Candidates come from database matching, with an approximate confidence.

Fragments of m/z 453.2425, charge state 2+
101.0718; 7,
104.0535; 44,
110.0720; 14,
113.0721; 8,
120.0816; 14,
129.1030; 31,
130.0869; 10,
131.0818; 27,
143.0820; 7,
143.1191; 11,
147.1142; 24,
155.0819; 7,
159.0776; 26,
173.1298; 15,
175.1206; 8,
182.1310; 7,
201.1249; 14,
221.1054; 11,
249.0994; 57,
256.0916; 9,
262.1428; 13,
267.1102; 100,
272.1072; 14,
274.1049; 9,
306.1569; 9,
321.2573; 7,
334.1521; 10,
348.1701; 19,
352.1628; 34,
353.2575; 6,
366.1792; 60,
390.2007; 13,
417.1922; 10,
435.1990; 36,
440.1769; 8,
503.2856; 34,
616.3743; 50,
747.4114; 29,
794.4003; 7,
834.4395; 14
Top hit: ASMLLQDK (confident)
PTMs: none
Bond coverage: 7 of 7
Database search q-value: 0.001
Source protein: Alpha-glucan phosphorylase (C3Y92_19675, A0A4P6HPV6)
Residues: 513-520
Neutral mass: 904.470 Da
Order not fixed by the main ion series: none
Identified fragments: 616.3743 [y5+] | 104.0535 [imm M] | 503.2856 [y4+] | 129.1030 [y1-H2O+] | 747.4114 [y6+] | 131.0818 [a2+] | 159.0776 [b2+] | 147.1142 [y1+] | 834.4395 [y7+] | 272.1072 [b3-H2O+] | 262.1428 [y2+] | 390.2007 [y3+] | 130.0869 [y1-NH3+] | 101.0718 [imm Q]

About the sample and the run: The sample: material: cells; genotype: wild type; treatment: electron donor: methanol; dose: 20 mM; medium: sulfate basal medium with cobalt and vitamin B12; time: mid-exponential phase. The peptides come from proteins digested with trypsin. Fragmentation: HCD; instrument: Orbitrap Exploris 480.